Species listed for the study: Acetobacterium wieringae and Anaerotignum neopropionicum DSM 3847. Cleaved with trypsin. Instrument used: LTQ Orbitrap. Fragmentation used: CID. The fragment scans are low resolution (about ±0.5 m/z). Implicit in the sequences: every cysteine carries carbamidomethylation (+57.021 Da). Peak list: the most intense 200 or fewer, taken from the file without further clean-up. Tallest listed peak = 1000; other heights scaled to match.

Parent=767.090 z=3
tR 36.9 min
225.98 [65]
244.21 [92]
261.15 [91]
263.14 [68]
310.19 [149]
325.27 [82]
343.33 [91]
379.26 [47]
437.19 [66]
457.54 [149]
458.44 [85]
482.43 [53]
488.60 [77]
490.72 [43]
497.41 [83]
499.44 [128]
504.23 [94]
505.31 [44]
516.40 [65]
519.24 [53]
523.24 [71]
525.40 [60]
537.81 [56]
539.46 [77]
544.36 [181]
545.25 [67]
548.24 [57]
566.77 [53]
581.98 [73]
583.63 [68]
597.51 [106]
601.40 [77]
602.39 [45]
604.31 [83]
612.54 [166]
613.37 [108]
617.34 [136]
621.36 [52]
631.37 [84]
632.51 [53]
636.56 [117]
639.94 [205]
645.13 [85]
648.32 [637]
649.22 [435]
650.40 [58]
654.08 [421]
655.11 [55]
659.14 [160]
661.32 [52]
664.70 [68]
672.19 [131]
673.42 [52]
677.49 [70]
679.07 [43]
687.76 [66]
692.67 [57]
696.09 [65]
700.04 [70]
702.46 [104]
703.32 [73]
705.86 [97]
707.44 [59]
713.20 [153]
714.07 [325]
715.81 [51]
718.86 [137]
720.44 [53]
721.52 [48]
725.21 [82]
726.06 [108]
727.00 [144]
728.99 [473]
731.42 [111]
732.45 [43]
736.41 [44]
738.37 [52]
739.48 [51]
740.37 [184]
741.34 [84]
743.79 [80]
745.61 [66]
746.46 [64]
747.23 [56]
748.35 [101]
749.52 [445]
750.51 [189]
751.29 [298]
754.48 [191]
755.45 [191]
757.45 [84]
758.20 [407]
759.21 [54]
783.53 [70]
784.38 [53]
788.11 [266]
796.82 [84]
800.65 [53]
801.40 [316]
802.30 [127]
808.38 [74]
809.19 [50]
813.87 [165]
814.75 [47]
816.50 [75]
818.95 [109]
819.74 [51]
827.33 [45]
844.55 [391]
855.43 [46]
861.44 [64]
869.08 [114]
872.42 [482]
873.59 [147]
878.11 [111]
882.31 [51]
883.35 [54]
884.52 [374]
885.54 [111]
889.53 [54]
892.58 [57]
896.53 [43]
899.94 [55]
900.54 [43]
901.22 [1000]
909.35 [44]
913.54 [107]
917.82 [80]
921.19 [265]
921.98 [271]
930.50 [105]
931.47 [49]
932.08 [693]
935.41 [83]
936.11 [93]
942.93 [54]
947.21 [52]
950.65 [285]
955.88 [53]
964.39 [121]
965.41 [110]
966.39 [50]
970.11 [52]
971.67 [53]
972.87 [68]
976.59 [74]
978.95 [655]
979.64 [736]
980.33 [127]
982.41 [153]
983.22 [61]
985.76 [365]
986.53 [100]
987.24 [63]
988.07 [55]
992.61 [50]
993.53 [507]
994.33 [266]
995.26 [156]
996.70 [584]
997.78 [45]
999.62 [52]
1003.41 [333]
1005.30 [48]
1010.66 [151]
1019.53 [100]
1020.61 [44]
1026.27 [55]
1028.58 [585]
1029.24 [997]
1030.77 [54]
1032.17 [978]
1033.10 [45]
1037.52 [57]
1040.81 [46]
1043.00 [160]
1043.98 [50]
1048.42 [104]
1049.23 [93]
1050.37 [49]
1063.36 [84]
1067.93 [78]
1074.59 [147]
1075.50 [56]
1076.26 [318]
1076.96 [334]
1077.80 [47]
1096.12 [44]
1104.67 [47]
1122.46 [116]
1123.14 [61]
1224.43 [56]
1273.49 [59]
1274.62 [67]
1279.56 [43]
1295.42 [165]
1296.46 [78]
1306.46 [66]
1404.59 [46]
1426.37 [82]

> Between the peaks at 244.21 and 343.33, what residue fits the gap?
With a residue mass of 99.07, valine (V) matches the gap of 99.12.

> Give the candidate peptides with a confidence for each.
DKVGVIIGGGSGHEPLFLGYVGK
Estimated confidence: almost certain, 98%

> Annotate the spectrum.
| m/z | ion |
|---|---|
| 244.21 | b2 |
| 325.27 | b3-H2O |
| 343.33 | b3 |
| 497.41 | y9++ |
| 499.44 | b5 |
| 523.24 | y5 |
| 636.56 | y6 |
| 654.08 | b14++ |
| 659.14 | y12++ |
| 702.46 | y13++ or b15++ |
| 728.99 | y22+++ |
| 783.53 | y7 |
| 788.11 | y16++ |
| 844.55 | y17++ |
| 901.22 | y18++ |
| 917.82 | b19++ |
| 950.65 | y19++ |
| 978.95 | y20++ |
| 993.53 | y9 |
| 994.33 | y9 M+1 |
| 1028.58 | y21++ |
| 1048.42 | b21++ |
| 1076.96 | b22++ |
| 1122.46 | y10 |

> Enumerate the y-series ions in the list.
y5, y6, y7, y9, y10, y12, y16, y17, y18, y19, y20, y21 and y22.